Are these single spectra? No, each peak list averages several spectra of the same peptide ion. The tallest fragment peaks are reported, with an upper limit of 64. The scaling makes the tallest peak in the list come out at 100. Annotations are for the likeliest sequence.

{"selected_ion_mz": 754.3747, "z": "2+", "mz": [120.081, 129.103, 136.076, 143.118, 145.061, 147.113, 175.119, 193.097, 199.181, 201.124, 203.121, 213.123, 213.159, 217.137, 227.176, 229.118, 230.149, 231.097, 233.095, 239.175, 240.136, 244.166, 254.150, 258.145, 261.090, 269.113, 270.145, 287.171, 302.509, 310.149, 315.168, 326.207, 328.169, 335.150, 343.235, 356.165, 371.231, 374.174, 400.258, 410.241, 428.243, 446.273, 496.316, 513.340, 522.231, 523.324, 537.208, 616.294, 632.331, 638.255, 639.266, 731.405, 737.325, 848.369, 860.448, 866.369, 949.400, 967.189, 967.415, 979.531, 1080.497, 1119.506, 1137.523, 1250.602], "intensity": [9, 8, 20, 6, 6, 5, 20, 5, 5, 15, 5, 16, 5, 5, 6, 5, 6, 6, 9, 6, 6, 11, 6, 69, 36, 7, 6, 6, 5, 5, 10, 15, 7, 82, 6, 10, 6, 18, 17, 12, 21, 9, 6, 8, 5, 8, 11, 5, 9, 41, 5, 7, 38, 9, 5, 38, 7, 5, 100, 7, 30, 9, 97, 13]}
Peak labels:
175.119	y1
335.150	y2
537.208	y4
638.255	y5
737.325	y6
866.369	y7
967.415	y8
1080.497	y9
1137.523	y10
1250.602	y11
145.061	b2
258.145	b3
371.231	b4
949.400	y8-18
1119.506	y10-18
240.136	b3-18
410.241	b5-18
523.324	b6-18
230.149	a3
343.235	a4
199.181	internal LL-28
201.124	internal VT
227.176	internal LL
229.118	internal EV
231.097	internal TE
639.266	y5 13C
Possible sequences:
#1 SGLLGLTEVTSDC[Carbamidomethyl]R: 99%
Modifications: carbamidomethylation on C13
Chemical formula: C61H106N18O24S
Backbone bonds with an ion: 11 of 13
Source protein: Acetate kinase (ackA, P0A6A3)
Taxon: Escherichia coli
Residues whose order the peaks leave open: S1-G2, S11-D12

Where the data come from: The sample was obtained from Escherichia coli. Precursor fragmentation: HCD.